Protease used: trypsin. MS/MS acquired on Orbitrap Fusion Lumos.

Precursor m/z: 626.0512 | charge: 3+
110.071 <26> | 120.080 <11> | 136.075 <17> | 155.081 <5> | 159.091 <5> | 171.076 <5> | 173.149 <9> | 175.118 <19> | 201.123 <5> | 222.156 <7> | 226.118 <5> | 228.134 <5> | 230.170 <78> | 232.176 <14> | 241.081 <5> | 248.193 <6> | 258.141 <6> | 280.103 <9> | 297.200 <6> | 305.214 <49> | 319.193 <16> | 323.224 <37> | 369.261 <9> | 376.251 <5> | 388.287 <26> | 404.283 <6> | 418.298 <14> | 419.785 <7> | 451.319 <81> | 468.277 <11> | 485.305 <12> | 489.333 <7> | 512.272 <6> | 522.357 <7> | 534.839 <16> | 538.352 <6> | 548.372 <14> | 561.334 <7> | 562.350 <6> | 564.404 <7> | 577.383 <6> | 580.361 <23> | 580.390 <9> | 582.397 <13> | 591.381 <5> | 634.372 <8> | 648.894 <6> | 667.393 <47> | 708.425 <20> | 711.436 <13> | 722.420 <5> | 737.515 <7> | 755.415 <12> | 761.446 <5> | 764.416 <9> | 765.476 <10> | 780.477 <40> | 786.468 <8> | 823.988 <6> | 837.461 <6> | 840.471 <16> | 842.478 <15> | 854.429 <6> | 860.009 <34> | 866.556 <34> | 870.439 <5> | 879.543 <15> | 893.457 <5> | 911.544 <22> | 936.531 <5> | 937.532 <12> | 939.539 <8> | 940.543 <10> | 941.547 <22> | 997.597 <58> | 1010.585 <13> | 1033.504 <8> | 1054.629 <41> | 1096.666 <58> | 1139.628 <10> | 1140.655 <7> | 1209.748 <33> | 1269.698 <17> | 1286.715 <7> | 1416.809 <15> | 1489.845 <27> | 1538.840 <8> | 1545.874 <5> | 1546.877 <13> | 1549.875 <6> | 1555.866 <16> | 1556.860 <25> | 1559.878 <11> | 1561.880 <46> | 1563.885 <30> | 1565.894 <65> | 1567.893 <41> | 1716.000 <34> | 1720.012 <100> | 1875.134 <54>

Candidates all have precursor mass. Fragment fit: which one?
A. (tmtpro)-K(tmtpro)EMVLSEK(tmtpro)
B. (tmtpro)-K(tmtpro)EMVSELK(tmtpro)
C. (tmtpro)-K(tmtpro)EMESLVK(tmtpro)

A

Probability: 99%
What each peak is: [(305.214, "whole tag"), (369.261, "b1++"), (451.319, "y1+"), (562.350, "y2-H2O+"), (580.361, "y2+"), (648.894, "b6++"), (667.393, "y3+"), (737.515, "b1+"), (780.477, "y4+"), (866.556, "b2+"), (879.543, "y5+"), (997.597, "b3+"), (1010.585, "y6+"), (1096.666, "b4+"), (1139.628, "y7+"), (1209.748, "b5+")]